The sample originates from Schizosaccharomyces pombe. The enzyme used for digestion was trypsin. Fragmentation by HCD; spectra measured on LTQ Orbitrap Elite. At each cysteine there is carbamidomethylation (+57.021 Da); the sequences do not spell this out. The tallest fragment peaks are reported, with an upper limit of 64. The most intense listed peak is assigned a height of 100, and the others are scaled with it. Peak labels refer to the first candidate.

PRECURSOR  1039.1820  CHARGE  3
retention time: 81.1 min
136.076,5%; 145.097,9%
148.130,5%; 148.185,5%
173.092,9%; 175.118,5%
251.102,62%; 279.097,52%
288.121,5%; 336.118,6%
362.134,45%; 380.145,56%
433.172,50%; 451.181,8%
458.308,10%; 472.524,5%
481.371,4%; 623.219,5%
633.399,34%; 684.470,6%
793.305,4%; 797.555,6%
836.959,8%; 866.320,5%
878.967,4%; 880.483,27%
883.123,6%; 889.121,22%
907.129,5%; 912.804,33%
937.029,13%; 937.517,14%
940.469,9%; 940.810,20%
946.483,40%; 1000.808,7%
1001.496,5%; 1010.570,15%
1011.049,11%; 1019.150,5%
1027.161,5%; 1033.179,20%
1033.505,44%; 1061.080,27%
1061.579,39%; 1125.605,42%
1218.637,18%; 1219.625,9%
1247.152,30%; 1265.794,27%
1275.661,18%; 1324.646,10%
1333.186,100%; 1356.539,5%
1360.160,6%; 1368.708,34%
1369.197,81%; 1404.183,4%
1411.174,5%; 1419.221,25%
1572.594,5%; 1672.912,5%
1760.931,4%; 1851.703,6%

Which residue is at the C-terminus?
R, that is, arginine.

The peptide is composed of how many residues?
Residues: 27.

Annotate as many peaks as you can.
175.118 = y1 | 458.308 = y4 | 684.470 = y6 | 797.555 = y7 | 1265.794 = y11 | 633.399 = y11++ | 1672.912 = y14 | 836.959 = y14++ | 880.483 = y15++ | 937.029 = y16++ | 1010.570 = y17++ | 1061.080 = y18++ | 1125.605 = y19++ | 1218.637 = y20++ | 1247.152 = y21++ | 1275.661 = y22++ | 1333.186 = y23++ | 1368.708 = y24++ | 912.804 = y24+++ | 1419.221 = y25++ | 946.483 = y25+++ | 279.097 = b2 | 380.145 = b3 | 451.181 = b4 | 623.219 = b6 | 866.320 = b8 | 1324.646 = y23-NH3++ | 1360.160 = y24-NH3++ | 362.134 = b3-H2O | 433.172 = b4-H2O | 251.102 = a2 | 1033.179 = precursor-H2O+++ | 1033.505 = precursor-NH3+++ | 145.097 = int. TA-CO | 173.092 = int. TA | 288.121 = int. TAN[Deamidated] | 136.076 = imm(Y) | 1061.579 = y18++ M+1 | 1369.197 = y24++ M+1

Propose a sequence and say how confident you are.
DYTAN[Deamidated]GGWETFLSYEDPKQDILIGLLR [99%]